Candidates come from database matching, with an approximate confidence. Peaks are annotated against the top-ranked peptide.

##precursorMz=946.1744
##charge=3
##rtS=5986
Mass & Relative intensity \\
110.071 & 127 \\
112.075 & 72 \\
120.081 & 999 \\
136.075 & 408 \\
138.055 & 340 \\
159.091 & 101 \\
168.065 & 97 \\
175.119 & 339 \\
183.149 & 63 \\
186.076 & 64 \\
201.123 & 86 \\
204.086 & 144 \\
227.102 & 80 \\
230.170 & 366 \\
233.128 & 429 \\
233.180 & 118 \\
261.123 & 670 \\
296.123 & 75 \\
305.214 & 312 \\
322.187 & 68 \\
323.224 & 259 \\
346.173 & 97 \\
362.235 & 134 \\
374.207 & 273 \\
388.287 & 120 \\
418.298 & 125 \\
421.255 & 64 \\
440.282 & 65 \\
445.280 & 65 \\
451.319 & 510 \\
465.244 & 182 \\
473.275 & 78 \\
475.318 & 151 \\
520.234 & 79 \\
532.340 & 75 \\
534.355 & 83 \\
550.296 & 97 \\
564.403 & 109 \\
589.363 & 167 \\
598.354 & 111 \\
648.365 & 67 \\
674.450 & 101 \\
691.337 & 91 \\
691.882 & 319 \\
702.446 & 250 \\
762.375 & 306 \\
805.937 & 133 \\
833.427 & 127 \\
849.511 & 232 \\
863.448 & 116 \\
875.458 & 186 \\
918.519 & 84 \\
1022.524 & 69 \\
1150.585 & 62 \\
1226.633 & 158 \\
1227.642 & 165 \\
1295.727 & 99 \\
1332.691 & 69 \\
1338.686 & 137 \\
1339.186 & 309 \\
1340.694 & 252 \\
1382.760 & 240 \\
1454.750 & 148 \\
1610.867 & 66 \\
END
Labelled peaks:
ion	m/z
y1 +R	175.119
y2 +F	322.187
y3 +V	421.255
y4 +E	550.296
y8	1295.727
y8^2	648.365
y9 +S	1382.760
y9^2	691.882
y11 +LD	1610.867
y11^2	805.937
y12^2 +D	863.448
b1 +[+304.2071]-G	362.235
b2 +I	475.318
b3 +G	532.340
b4 +G	589.363
b5 +I	702.446
b6 +F	849.511
b9 +FDD	1226.633
b11 +LD	1454.750
a5	674.450
immonium F	120.081
cleaved tag	305.214
b9 isotope	1227.642
Shortlist:
  [+304.2071]-GIGGIFFDDLDSPSK[+304.2071]EEVFR: confident, 99%
Modified residues: a TMTpro tag on the N-terminus and a TMTpro tag on K15
Chemical formula: C117[13C]14H200N26[15N]4O39
Monoisotopic mass: 2835.4940 Da
Error: +2.6 ppm
Matched intensity: 39%
Bond coverage: 14 of 19
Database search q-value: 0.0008
Source protein: Oxygen-dependent coproporphyrinogen-III oxidase, mitochondrial (CPOX, P36551)
Location: 333-352
Observed mass: 2835.501 Da
Order not fixed by the main ion series: F7-D8, L10-D11, P13-E16

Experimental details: Sample from Homo sapiens. Peptides were generated by digestion with trypsin. Instrument: Orbitrap Exploris 480; fragmentation: HCD.